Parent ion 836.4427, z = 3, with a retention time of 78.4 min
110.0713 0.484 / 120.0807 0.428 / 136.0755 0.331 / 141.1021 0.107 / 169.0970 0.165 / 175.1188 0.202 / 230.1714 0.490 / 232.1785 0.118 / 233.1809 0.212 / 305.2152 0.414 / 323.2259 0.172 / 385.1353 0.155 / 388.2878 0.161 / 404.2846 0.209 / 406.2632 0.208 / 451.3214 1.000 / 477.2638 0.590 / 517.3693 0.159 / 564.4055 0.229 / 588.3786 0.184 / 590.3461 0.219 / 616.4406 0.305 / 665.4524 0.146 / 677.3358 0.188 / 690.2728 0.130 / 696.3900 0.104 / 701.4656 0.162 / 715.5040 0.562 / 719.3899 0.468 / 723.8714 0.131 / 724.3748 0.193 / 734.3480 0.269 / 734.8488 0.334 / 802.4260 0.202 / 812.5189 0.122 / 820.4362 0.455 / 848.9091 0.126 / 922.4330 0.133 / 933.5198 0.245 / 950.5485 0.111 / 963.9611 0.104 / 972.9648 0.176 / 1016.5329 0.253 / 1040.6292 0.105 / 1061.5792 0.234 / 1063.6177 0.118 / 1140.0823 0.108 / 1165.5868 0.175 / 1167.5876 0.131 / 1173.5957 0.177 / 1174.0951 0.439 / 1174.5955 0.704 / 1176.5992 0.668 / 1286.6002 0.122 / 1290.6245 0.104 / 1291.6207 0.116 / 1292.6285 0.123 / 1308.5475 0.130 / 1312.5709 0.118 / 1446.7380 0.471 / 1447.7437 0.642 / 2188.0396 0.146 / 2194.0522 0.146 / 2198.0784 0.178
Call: [TMTpro]-GDLETLQPGDDVEFTIK[TMTpro] and a sodium ion in place of a proton (+21.982 Da), position not fixed by the fragments
Match confidence: highly likely
Organism: Homo sapiens
Measured neutral mass: 2506.306 Da
Identified fragments:
110.0713 0.484 "?" / 120.0807 0.428 "imm(F)" / 136.0755 0.331 "?" / 141.1021 0.107 "?" / 169.0970 0.165 "?" / 175.1188 0.202 "?" / 230.1714 0.490 "?" / 232.1785 0.118 "?" / 233.1809 0.212 "?" / 305.2152 0.414 "intact tag" / 323.2259 0.172 "?" / 385.1353 0.155 "?" / 388.2878 0.161 "?" / 404.2846 0.209 "?" / 406.2632 0.208 "?" / 451.3214 1.000 "y1" / 477.2638 0.590 "b2" / 517.3693 0.159 "?" / 564.4055 0.229 "y2" / 588.3786 0.184 "?" / 590.3461 0.219 "b3" / 616.4406 0.305 "?" / 665.4524 0.146 "y3" / 677.3358 0.188 "?" / 690.2728 0.130 "?" / 696.3900 0.104 "?" / 701.4656 0.162 "?" / 715.5040 0.562 "?" / 719.3899 0.468 "b4" / 723.8714 0.131 "y10++" / 724.3748 0.193 "y10++ iso1" / 734.3480 0.269 "?" / 734.8488 0.334 "?" / 802.4260 0.202 "b5-H2O" / 812.5189 0.122 "y4" / 820.4362 0.455 "b5" / 848.9091 0.126 "?" / 922.4330 0.133 "?" / 933.5198 0.245 "b6" / 950.5485 0.111 "?" / 963.9611 0.104 "?" / 972.9648 0.176 "?" / 1016.5329 0.253 "?" / 1040.6292 0.105 "y6" / 1061.5792 0.234 "b7" / 1063.6177 0.118 "?" / 1140.0823 0.108 "?" / 1165.5868 0.175 "?" / 1167.5876 0.131 "?" / 1173.5957 0.177 "?" / 1174.0951 0.439 "?" / 1174.5955 0.704 "?" / 1176.5992 0.668 "?" / 1286.6002 0.122 "?" / 1290.6245 0.104 "?" / 1291.6207 0.116 "?" / 1292.6285 0.123 "?" / 1308.5475 0.130 "?" / 1312.5709 0.118 "?" / 1446.7380 0.471 "y10" / 1447.7437 0.642 "y10 iso1" / 2188.0396 0.146 "?" / 2194.0522 0.146 "?" / 2198.0784 0.178 "?"

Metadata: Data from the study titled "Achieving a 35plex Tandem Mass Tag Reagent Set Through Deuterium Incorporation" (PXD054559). Material from Homo sapiens was analysed. The sample: material: cells. The digest was prepared with trypsin. The fragmentation method was HCD.